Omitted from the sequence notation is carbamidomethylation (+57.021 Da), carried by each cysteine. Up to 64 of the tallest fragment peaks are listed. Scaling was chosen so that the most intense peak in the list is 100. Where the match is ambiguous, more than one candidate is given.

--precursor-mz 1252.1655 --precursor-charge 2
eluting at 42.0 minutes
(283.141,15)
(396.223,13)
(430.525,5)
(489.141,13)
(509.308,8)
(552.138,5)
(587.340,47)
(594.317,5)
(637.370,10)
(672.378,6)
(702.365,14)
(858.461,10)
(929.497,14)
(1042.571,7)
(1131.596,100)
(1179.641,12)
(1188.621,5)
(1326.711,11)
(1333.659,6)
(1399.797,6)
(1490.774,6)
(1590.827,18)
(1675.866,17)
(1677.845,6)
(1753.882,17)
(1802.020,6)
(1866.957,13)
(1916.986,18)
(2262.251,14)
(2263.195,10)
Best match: IQPGQIIYTYFHLAGVDPELTK
ID confidence: 99%
Modifications: none; Chemical formula: C118H179N27O33
Peak identities:
1131.596 → y20^2+
587.340 → y5
1916.986 → b17
1590.827 → y14
1753.882 → y15
283.141 → internal QPG
702.365 → y6
929.497 → y9
1866.957 → y16
396.223 → b4
1179.641 → y11
1326.711 → y12
858.461 → y8
637.370 → b6
509.308 → internal PGQII
1042.571 → y10

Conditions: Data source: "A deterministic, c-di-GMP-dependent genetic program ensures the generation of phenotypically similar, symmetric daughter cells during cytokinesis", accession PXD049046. organism=Myxococcus xanthus. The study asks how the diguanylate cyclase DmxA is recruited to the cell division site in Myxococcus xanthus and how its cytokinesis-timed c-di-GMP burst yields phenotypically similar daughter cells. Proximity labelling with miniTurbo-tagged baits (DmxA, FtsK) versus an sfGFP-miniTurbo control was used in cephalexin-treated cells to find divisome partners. The enzyme used for digestion was trypsin. Fragmentation: HCD; instrument: Orbitrap Exploris 480.